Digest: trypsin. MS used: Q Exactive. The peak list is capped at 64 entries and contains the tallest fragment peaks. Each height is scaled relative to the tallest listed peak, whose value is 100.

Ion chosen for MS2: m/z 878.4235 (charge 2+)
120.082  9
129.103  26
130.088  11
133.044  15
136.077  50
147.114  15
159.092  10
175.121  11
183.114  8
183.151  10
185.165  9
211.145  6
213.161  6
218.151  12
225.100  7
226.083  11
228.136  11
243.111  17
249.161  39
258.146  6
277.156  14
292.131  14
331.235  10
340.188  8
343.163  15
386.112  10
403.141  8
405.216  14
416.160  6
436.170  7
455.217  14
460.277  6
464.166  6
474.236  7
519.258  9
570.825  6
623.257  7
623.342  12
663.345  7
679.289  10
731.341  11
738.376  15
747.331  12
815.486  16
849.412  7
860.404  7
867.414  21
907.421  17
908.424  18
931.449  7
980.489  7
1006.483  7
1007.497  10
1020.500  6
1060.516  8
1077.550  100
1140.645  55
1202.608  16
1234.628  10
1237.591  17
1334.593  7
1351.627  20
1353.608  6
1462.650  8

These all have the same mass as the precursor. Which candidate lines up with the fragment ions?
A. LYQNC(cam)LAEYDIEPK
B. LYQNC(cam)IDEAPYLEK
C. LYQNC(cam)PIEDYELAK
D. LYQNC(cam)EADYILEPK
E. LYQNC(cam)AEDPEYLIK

Selected: C, LYQNC(cam)PIEDYELAK. How many b and y ions match? 8 for A, 8 for B, 15 for C, 8 for D and 8 for E.

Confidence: 99%
Labelled peaks: 129.103 is y_1-H2O, 130.088 is y_1-NH3, 133.044 is imm(C(cam)), 136.077 is imm(Y), 147.114 is y_1, 183.151 is internal-PI-CO, 211.145 is internal-PI, 218.151 is y_2, 243.111 is internal-QN, 249.161 is a_2, 277.156 is b_2, 292.131 is internal-YQ, 331.235 is y_3, 340.188 is internal-PIE, 403.141 is internal-QNC(cam), 405.216 is b_3, 455.217 is internal-PIED, 460.277 is y_4, 519.258 is b_4, 623.342 is y_5, 679.289 is b_5, 731.341 is y_12-H2O 2+, 738.376 is y_6, 849.412 is y_7-H2O, 867.414 is y_7, 980.489 is y_8, 1060.516 is y_9-NH3, 1077.550 is y_9, 1237.591 is y_10, 1334.593 is y_11-NH3, 1351.627 is y_11, 1462.650 is y_12-NH3